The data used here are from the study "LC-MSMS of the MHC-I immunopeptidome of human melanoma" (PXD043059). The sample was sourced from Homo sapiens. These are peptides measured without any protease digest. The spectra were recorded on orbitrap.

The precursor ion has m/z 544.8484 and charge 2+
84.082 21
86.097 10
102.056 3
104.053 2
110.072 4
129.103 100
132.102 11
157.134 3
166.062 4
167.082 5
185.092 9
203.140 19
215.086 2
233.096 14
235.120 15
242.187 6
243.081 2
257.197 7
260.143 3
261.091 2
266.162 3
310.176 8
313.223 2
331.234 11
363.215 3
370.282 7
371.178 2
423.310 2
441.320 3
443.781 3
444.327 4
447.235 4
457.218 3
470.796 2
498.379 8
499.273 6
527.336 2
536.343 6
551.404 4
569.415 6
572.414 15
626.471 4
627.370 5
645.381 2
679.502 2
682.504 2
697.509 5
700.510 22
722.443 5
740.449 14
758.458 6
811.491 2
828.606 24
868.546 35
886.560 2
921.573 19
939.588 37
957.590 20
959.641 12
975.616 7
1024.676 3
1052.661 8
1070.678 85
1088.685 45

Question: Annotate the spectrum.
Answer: 132.102 -> y1+ | 203.140 -> y2+ | 331.234 -> y3+ | 572.414 -> y5+ | 700.510 -> y6+ | 828.606 -> y7+ | 959.641 -> y8+ | 261.091 -> b2+ | 645.381 -> b5+ | 758.458 -> b6+ | 886.560 -> b7+ | 443.781 -> b7++ | 957.590 -> b8+ | 313.223 -> y3-H2O+ | 243.081 -> b2-H2O+ | 371.178 -> b3-H2O+ | 499.273 -> b4-H2O+ | 627.370 -> b5-H2O+ | 740.449 -> b6-H2O+ | 868.546 -> b7-H2O+ | 939.588 -> b8-H2O+ | 102.056 -> a1+ | 233.096 -> a2+ | 1088.685 -> p+ | 242.187 -> internal KL | 257.197 -> internal KK | 260.143 -> internal MK | 370.282 -> internal KKL | 441.320 -> internal KLKA | 498.379 -> internal KKKL | 84.082 -> K-NH3 immonium | 86.097 -> L/I immonium | 104.053 -> M immonium

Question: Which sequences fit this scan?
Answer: EMKKKLKAL
Certainty: 99%

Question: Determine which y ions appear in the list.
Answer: y1, y2, y3, y5, y6, y7 and y8.